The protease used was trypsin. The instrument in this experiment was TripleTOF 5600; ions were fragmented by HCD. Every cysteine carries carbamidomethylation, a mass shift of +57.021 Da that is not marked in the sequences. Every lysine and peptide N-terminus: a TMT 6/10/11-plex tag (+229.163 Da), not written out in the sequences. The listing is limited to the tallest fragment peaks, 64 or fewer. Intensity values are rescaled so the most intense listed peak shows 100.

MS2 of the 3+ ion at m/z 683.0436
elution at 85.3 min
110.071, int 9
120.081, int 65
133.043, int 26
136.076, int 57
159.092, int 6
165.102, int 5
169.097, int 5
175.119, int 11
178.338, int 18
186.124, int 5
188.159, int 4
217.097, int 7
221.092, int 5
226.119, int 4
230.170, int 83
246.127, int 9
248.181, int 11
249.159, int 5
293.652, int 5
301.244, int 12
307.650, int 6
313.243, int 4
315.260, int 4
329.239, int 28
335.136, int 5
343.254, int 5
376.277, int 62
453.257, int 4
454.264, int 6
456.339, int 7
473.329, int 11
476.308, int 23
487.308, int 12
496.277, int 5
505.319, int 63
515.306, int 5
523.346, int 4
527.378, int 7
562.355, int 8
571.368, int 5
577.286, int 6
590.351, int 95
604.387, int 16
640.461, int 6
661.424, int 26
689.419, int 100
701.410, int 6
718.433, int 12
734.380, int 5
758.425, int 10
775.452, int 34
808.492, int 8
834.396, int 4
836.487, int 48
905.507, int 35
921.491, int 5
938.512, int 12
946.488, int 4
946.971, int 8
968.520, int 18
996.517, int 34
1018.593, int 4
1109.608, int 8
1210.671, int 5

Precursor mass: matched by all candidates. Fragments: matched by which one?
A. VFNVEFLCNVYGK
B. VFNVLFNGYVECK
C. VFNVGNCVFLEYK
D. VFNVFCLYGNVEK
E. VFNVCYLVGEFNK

Select D (VFNVFCLYGNVEK). Matched b and y fragment ions: 5 for A, 5 for B, 5 for C, 13 for D and 5 for E.

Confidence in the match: confident, 99%
Explained peaks: 689.419 = b4, 590.351 = b3, 230.170 = whole tag, 120.081 = immonium F, 505.319 = y2, 376.277 = y1, 136.076 = immonium Y, 836.487 = b5, 996.517 = b6, 775.452 = y5, 329.239 = b1, 661.424 = a4, 133.043 = immonium C(cam), 476.308 = b2, 968.520 = a6, 604.387 = y3, 301.244 = a1, 718.433 = y4, 487.308 = y2-H2O, 938.512 = y6, 758.425 = y5-NH3, 1109.608 = b7, 808.492 = a5, 562.355 = a3, 701.410 = y4-NH3, 921.491 = y6-NH3, 335.136 = internal-YGN, 221.092 = internal-YG